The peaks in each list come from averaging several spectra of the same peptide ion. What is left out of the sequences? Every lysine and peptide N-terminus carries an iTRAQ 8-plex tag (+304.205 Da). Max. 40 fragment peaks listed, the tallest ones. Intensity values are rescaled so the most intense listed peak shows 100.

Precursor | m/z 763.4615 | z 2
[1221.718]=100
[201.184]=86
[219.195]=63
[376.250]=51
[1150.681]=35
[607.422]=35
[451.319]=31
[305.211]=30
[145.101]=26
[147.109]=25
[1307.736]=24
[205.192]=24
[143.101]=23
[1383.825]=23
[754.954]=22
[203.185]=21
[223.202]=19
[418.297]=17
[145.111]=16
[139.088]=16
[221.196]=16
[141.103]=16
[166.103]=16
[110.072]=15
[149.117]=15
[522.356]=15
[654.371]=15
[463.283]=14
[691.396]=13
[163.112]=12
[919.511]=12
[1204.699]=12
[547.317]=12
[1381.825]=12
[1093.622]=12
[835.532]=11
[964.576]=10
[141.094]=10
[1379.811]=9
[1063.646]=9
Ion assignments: y1 = 451.32, y2 = 607.42, y4 = 835.53, y5 = 964.58, y6 = 1063.65, y7 = 1150.68, b1 = 376.25, b2 = 463.28, b4 = 691.40, b6 = 919.51, parent-NH3²⁺ = 754.95, tag ion = 305.21
Sequences that fit:
1. ASVEIDRK (0.99)
PTMs: only the fixed ones | Molecular formula: C52[13C]14H116N18[15N]2O20 | Theoretical neutral mass: 1524.9085 Da

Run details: Species of origin: Escherichia coli. Fragmentation | HCD.